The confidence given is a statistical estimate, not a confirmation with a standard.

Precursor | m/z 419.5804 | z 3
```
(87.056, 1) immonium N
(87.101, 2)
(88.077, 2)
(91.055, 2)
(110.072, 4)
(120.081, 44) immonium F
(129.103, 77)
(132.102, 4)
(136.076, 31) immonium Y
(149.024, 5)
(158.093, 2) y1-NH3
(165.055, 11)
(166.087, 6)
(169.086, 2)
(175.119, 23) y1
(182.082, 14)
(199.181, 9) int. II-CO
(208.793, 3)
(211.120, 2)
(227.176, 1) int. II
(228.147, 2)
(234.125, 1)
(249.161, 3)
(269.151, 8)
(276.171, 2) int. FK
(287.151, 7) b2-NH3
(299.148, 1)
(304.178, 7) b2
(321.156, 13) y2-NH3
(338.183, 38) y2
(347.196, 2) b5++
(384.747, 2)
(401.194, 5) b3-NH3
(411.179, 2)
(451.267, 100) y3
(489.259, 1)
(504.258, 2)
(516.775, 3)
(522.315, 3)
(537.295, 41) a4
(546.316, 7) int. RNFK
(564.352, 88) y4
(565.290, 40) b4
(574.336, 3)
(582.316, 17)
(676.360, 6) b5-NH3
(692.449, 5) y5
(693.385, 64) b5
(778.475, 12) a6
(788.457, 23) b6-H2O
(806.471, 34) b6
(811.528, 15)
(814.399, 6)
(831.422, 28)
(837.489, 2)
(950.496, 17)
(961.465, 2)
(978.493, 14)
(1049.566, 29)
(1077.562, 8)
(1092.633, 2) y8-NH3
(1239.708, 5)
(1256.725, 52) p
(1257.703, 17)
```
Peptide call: FRNFKIIYR, 99%
Theoretical neutral mass: 1255.7190 Da | Error: +0.3 ppm | Intensity explained: 67% | Backbone bonds with an ion: 6 of 8 | Protein's organism: Homo sapiens
Likely also present: ARFENGRFVY (3+, m/z 420.22): 182.082 y1; 228.147 b2; 504.258 b4; 831.422 b7; 978.493 b8; 1077.562 b9

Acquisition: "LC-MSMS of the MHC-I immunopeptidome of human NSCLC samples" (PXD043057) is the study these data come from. Species: Homo sapiens. Sample conditions: material: lung tumor tissue; clinical group: non-small cell lung carcinoma; extract: MHC class I immunoprecipitation (W6/32), eluted peptides. Which protease was used? None; the peptides were measured undigested. Mass spectrometer used: orbitrap.